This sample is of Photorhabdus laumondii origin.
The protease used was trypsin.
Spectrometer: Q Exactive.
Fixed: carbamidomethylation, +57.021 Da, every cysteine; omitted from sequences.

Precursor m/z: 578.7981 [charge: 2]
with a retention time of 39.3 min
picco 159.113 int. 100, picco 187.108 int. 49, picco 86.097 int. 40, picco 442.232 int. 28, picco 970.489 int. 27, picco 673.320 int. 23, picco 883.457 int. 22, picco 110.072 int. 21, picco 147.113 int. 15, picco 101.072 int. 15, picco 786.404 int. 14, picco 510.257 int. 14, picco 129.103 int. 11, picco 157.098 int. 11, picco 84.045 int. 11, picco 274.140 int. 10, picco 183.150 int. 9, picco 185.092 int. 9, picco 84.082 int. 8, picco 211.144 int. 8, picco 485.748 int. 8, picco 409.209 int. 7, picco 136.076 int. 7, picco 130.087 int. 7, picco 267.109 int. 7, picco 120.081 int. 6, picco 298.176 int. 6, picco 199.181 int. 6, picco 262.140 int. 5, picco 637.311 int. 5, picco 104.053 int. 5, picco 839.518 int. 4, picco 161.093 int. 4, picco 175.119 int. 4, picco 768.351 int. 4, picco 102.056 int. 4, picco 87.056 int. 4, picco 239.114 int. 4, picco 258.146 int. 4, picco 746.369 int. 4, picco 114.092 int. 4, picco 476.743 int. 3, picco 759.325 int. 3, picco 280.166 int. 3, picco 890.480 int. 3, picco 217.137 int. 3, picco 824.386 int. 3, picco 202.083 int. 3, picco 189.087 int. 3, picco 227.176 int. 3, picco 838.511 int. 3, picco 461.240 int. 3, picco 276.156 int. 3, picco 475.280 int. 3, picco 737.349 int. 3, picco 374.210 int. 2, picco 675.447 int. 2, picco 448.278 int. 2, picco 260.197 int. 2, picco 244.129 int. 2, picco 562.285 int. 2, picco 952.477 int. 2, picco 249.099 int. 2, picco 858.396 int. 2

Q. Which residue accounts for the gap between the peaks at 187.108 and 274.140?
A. Subtraction gives 87.032, which matches the residue mass of serine (S) (87.032).

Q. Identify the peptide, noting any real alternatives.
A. SVSPLYTFDK
Confidence in the match: very strong, 99%

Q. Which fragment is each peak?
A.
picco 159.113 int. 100 [a2], picco 187.108 int. 49 [b2], picco 86.097 int. 40 [L/I immonium], picco 442.232 int. 28 [y7++], picco 970.489 int. 27 [y8], picco 673.320 int. 23 [y5], picco 883.457 int. 22 [y7], picco 110.072 int. 21 [?], picco 147.113 int. 15 [y1], picco 101.072 int. 15 [?], picco 786.404 int. 14 [y6], picco 510.257 int. 14 [y4], picco 129.103 int. 11 [y1-H2O], picco 157.098 int. 11 [internal-SP-CO], picco 84.045 int. 11 [?], picco 274.140 int. 10 [b3], picco 183.150 int. 9 [internal-PL-CO], picco 185.092 int. 9 [internal-SP], picco 84.082 int. 8 [K-NH3 immonium], picco 211.144 int. 8 [internal-PL], picco 485.748 int. 8 [y8++], picco 409.209 int. 7 [y3], picco 136.076 int. 7 [Y immonium], picco 130.087 int. 7 [y1-NH3], picco 267.109 int. 7 [?], picco 120.081 int. 6 [F immonium], picco 298.176 int. 6 [internal-SPL], picco 199.181 int. 6 [?], picco 262.140 int. 5 [y2], picco 637.311 int. 5 [?], picco 104.053 int. 5 [?], picco 839.518 int. 4 [?], picco 161.093 int. 4 [?], picco 175.119 int. 4 [?], picco 768.351 int. 4 [?], picco 102.056 int. 4 [?], picco 87.056 int. 4 [?], picco 239.114 int. 4 [?], picco 258.146 int. 4 [?], picco 746.369 int. 4 [?], picco 114.092 int. 4 [?], picco 476.743 int. 3 [y8-H2O++], picco 759.325 int. 3 [?], picco 280.166 int. 3 [internal-SPL-H2O], picco 890.480 int. 3 [?], picco 217.137 int. 3 [?], picco 824.386 int. 3 [?], picco 202.083 int. 3 [?], picco 189.087 int. 3 [?], picco 227.176 int. 3 [?], picco 838.511 int. 3 [?], picco 461.240 int. 3 [internal-SPLY], picco 276.156 int. 3 [?], picco 475.280 int. 3 [?], picco 737.349 int. 3 [internal-PLYTFD], picco 374.210 int. 2 [internal-PLY], picco 675.447 int. 2 [?], picco 448.278 int. 2 [?], picco 260.197 int. 2 [?], picco 244.129 int. 2 [y2-H2O], picco 562.285 int. 2 [?], picco 952.477 int. 2 [y8-H2O], picco 249.099 int. 2 [?], picco 858.396 int. 2 [?]

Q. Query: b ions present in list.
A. b2 and b3.